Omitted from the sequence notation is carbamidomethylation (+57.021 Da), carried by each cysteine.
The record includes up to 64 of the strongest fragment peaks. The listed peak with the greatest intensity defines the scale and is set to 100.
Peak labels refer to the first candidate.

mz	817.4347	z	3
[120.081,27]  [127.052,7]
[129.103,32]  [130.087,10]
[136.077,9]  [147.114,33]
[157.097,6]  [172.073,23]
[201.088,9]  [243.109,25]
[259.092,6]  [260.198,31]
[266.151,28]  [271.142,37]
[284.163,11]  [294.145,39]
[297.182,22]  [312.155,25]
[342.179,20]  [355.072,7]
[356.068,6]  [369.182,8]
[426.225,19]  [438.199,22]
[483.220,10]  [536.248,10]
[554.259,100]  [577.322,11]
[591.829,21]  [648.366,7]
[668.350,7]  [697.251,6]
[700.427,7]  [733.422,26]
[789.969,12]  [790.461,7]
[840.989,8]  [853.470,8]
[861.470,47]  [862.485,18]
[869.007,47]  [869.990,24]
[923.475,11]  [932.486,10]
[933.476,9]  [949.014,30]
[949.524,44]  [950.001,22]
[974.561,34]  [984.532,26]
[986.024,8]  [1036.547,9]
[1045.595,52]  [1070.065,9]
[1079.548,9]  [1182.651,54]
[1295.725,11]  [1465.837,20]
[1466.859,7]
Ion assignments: y1-H2O at 129.103 | y1-NH3 at 130.087 | y1 at 147.114 | int(VG) at 157.097 | int(GN) at 172.073 | int(GNA) at 243.109 | y2 at 260.198 | int(VGN) at 271.142 | a3 at 284.163 | b3-H2O at 294.145 | b3 at 312.155 | int(VGNA) at 342.179 | b4 at 369.182 | b5 at 483.220 | b6-H2O at 536.248 | b6 at 554.259 | y5 at 577.322 | y11++ at 591.829 | y12++ at 648.366 | b7-NH3 at 697.251 | y14++ at 733.422 | y15++ at 789.969 | y8 at 861.470 | y17++ at 869.007 | y18++ at 949.014 | y18++ isotope at 949.524 | y9 at 974.561 | y19++ at 984.532 | y10 at 1045.595 | y21++ at 1070.065 | y11 at 1182.651 | y12 at 1295.725 | y14 at 1465.837
Candidate: (pyro)-QTVGNACGTIGLLHAIGNITSEIK, high
Molecular formula: C105H176N30O35S
Theoretical neutral mass: 2449.2635 Da
Precursor mass error: +7.7 ppm
Matched intensity: 73%
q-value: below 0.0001

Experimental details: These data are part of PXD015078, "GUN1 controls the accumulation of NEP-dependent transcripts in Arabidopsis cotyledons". The biological material was derived from Arabidopsis thaliana. Sample conditions: strain: Col-0; genotype: wild type; material: seedlings (cotyledons); treatment: lincomycin; time: 6 days after sowing; extract: soluble protein fraction. The proteins were cleaved with trypsin. Recorded on Q Exactive.